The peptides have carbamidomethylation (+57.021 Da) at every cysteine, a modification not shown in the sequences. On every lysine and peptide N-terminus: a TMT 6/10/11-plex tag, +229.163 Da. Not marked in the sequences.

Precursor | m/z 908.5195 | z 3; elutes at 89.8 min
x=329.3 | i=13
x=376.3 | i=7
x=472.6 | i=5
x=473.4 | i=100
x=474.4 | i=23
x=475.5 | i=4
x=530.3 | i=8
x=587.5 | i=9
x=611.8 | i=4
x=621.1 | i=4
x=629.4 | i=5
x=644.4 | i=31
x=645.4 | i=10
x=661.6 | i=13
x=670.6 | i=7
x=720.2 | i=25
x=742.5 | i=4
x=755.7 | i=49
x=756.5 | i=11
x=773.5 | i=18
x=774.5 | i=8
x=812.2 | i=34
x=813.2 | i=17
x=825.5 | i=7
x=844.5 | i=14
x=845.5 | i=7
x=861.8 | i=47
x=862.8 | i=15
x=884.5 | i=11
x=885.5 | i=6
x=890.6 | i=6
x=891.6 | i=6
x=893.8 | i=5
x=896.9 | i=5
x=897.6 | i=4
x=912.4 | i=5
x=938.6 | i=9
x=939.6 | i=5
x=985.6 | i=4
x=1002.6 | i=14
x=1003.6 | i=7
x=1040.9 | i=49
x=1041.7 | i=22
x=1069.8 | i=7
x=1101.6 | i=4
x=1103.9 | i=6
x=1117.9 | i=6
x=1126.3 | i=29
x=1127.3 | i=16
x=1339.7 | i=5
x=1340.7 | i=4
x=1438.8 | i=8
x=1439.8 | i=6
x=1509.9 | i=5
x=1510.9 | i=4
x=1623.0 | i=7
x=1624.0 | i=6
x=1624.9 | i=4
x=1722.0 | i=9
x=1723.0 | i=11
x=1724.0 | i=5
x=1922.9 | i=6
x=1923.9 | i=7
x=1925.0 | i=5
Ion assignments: 376.3 [y1]; 473.4 [y2]; 587.5 [y3]; 644.4 [y4]; 773.5 [y5]; 1002.6 [y7]; 1101.6 [y8]; 742.5 [y12^2]; 893.8 [y15^2]; 329.3 [b1]; 825.5 [b6]; 938.6 [b7]; 1339.7 [b11]; 670.6 [b11^2]; 1438.8 [b12]; 720.2 [b12^2]; 1509.9 [b13]; 755.7 [b13^2]; 1623.0 [b14]; 812.2 [b14^2]; 1722.0 [b15]; 861.8 [b15^2]; 912.4 [b16^2]; 1040.9 [b18^2]; 1126.3 [b20^2]; 985.6 [y7-17]; 661.6 [b11-18^2]; 884.5 [y6-17 or y15-18^2]; 474.4 [y2+i]; 645.4 [y4+i]; 774.5 [y5+i]; 939.6 [b7+i]; 1003.6 [y7+i]; 1340.7 [b11+i]; 1439.8 [b12+i]; 1510.9 [b13+i]; 1624.0 [b14+i]; 1723.0 [b15+i]
Best hit: VPNN(deam)GIITNSVVALVTQEGNPK (80%); VPN(deam)NGIITNSVVALVTQEGNPK (15%)
Too few site-determining ions to place the modification firmly.
Precursor neutral mass: 2722.537 Da

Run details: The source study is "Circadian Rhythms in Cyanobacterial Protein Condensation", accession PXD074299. Origin (species): Synechococcus elongatus PCC 7942 = FACHB-805. Experimental condition: strain: PCC 7942; time: dawn; extract: soluble supernatant fraction. Digestion enzyme: trypsin. The peptide ions were fragmented by CID; the mass spectrometer was Orbitrap Fusion Lumos. Fragment masses are of low resolution, good to about 0.5 m/z.